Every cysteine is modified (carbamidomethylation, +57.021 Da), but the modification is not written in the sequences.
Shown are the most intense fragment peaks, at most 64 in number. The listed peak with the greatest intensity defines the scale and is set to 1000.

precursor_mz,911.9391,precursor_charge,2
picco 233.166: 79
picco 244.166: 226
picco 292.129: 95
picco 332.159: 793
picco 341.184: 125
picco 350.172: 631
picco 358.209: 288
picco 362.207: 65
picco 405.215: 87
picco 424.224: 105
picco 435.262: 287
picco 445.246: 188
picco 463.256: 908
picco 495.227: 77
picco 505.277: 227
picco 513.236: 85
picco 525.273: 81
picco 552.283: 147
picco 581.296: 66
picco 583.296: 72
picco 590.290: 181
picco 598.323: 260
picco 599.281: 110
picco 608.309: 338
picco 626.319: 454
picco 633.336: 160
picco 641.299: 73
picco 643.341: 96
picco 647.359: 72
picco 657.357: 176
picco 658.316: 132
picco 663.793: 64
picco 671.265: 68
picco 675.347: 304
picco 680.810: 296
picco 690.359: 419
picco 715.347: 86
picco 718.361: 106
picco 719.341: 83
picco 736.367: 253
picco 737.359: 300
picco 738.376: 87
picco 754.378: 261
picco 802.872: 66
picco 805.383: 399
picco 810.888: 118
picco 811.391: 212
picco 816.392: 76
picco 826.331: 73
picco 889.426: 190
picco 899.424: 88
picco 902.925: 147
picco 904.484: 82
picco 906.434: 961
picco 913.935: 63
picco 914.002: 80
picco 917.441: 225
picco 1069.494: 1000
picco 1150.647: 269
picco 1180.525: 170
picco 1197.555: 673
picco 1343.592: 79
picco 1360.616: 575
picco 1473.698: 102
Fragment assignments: 244.166 [y2 +PK], 358.209 [y3 +N], 505.277 [y4 +F], 633.336 [y5 +Q], 690.359 [y6 +G], 805.383 [y7 +D], 906.434 [y8 +T], 1069.494 [y9 +Y], 1197.555 [y10 +Q], 599.281 [y10^2], 1360.616 [y11 +Y], 680.810 [y11^2], 1473.698 [y12 +L], 737.359 [y12^2], 810.888 [y13^2 +F], 350.172 [b3 +TTF], 463.256 [b4 +L], 626.319 [b5 +Y], 754.378 [b6 +Q], 917.441 [b7 +Y], 341.184 [y3-NH3], 1180.525 [y10-NH3], 1343.592 [y11-NH3], 332.159 [b3-H2O], 445.246 [b4-H2O], 608.309 [b5-H2O], 736.367 [b6-H2O], 899.424 [b7-H2O], 435.262 [a4], 598.323 [a5], 902.925 [p-H2O^2], 292.129 [internal YQ], 362.207 [internal TFL], 405.215 [internal LYQ], 424.224 [internal FLY], 525.273 [internal TFLY], 552.283 [internal FLYQ], 811.391 [y13^2 isotope]
Leading candidate: TTFLYQYTDGQFNPK (prob. 99%)
Molecular formula: C85H119N19O26
Calculated mass: 1821.8574 Da
Precursor mass error: +3.4 ppm
Share of listed intensity explained: 81%
Bond coverage: 12 of 14
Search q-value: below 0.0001
Measured neutral mass: 1821.864 Da
Residues the ladder does not order: P14-K15

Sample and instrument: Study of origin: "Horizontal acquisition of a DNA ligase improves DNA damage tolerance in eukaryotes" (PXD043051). The sample was obtained from Adineta vaga. Sample conditions: material: whole animal soluble protein extract. Digestion of the proteins employed trypsin. Acquisition instrument: timsTOF Pro.